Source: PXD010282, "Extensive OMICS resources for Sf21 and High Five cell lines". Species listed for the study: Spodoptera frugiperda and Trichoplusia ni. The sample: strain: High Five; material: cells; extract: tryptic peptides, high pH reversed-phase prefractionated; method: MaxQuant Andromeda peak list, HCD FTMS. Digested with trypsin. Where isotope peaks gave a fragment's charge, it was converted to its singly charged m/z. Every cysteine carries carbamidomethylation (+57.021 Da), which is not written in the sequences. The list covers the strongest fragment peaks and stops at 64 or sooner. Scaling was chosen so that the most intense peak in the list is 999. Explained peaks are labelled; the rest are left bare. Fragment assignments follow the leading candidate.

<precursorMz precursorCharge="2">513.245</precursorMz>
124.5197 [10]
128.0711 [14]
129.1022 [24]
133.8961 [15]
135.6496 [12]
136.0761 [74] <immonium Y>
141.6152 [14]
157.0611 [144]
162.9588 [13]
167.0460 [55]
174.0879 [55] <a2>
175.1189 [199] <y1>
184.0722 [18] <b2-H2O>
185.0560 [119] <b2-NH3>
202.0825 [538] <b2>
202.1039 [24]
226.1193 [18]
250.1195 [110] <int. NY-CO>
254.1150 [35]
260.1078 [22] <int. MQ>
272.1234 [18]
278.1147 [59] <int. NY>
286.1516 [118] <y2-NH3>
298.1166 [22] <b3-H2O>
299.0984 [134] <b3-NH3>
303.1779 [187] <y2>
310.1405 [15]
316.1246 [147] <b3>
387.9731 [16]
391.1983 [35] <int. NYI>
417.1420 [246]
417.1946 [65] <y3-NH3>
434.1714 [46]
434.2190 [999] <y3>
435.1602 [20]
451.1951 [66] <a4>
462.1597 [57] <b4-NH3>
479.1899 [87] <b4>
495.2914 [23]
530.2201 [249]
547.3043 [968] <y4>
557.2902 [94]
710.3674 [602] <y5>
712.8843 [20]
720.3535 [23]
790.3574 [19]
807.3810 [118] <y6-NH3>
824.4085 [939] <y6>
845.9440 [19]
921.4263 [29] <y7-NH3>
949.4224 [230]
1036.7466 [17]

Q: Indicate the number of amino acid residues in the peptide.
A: Its length is 8 residues.

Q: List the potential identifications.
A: SNNYIMQR 0.99

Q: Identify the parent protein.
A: Probable ribosome biogenesis protein RLP24 (LOC113503438, A0A7E5WKA3, Trichoplusia ni), residues 104 to 111.

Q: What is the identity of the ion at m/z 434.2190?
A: The signal at m/z 434.2190 corresponds to y3, namely the last 3 residues (MQR), charge 1+.